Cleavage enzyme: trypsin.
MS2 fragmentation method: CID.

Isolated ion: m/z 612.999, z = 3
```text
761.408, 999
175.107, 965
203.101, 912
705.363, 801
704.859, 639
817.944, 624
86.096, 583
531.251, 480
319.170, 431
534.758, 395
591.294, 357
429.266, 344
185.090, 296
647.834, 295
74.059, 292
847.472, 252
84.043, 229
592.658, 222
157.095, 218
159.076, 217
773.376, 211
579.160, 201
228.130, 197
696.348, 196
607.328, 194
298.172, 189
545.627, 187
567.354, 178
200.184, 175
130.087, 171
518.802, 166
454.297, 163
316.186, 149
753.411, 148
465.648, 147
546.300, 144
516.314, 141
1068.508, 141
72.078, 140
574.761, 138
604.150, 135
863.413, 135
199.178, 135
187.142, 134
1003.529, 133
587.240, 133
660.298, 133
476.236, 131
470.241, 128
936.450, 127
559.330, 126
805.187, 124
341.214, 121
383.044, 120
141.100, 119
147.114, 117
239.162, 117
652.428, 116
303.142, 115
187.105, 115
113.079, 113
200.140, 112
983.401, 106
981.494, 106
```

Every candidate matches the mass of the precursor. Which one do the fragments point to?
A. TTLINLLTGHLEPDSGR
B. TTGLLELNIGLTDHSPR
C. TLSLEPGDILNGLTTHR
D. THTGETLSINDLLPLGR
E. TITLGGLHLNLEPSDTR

Option A: TTLINLLTGHLEPDSGR. Matched b and y fragment ions: 14 for A, 2 for B, 0 for C, 0 for D and 6 for E.

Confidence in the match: firm
What each peak is:
761.41 y14 2+
175.11 a2
203.10 b2
705.36 y13 2+ M+1
704.86 y13 2+
817.94 y15 2+
86.10 immonium L/I
531.25 y5
319.17 y3
534.76 y10 2+
591.29 y11 2+
429.27 b4
185.09 b2-H2O
647.83 y12 2+
74.06 a1
84.04 immonium E-H2O
159.08 internal TG
773.38 y7
696.35 y13-NH3 2+
607.33 precursor-NH3 3+
298.17 b3-H2O
316.19 b3
1068.51 y10
660.30 y6